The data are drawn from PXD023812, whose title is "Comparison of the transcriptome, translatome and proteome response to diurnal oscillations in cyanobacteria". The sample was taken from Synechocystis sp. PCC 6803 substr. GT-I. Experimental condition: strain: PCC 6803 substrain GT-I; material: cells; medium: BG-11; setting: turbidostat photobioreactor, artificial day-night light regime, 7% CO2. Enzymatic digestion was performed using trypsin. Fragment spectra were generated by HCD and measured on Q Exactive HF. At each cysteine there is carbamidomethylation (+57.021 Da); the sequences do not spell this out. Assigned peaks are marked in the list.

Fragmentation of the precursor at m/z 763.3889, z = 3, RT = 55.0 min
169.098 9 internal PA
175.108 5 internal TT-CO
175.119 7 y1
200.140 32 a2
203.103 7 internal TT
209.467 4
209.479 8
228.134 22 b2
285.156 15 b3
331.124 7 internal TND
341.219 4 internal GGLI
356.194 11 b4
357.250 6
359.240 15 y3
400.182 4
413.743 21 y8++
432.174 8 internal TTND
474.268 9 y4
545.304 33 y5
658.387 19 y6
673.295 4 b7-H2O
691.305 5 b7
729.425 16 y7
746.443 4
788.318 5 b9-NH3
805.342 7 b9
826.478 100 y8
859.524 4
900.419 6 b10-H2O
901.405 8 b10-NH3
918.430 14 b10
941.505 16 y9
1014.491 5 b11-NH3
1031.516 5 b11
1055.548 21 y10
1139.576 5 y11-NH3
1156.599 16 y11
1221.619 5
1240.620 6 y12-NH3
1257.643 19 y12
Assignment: NLGAYGDGGLITTNDPAIADLAR
Est. probability: 0.99
Modifications: none
Formula: C98H158N28O35
Bond coverage: 17 of 22
Source protein: Pleiotropic regulatory protein (degT, P74668)
Position in protein: 206-228
Species: Synechocystis sp.
Precursor neutral mass: 2287.145 Da